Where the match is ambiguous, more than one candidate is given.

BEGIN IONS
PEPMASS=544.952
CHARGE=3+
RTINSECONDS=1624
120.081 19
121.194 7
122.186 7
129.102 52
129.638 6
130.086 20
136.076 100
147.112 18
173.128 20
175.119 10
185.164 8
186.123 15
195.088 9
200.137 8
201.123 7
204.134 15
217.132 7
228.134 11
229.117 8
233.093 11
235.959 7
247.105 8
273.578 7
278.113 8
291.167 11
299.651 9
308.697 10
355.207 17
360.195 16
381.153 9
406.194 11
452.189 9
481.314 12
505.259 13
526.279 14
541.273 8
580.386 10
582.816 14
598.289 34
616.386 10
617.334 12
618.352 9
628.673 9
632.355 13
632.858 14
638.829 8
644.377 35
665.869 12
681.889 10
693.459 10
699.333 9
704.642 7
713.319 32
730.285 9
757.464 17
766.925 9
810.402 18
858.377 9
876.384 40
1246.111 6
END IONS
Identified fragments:
147.112  y1
355.207  y3
541.273  y5
598.289  y6
299.651  y6²⁺
713.319  y7
876.384  y8
186.123  b2
644.377  b6
757.464  b7
129.102  y1-H2O
130.086  y1-NH3
200.137  y2-H2O
201.123  y2-NH3
858.377  y8-H2O
481.314  b5-CH4SO
693.459  b7-CH4SO
616.386  a6
360.195  internal-VLM[Oxidation]
381.153  internal-GGEH
136.076  immonium Y
Proposed peptides:
  GKVLM[Oxidation]VLYDGGEHAK [99%]
Mods: oxidation on M5; Formula: C72H117N19O22S; Intensity explained: 54%; Bond coverage: 8 of 14; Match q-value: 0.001; Protein: Formate dehydrogenase (ASPBRDRAFT_132104, A0A1L9UBY3); Location: 56-70; Taxon: Aspergillus brasiliensis; Peptide ends: one end was not made by the enzyme; Stretches of unproven order: G1-K2, V3-V6, G11-E12, H13-A14

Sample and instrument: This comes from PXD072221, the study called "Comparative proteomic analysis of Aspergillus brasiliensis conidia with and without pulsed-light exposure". The sample originates from Aspergillus brasiliensis CBS 101740. Experimental condition: strain: CBS 101740; material: conidia; treatment: pulsed light; dose: 1.24 J/cm2. Digested with trypsin. These spectra were measured on Q Exactive HF.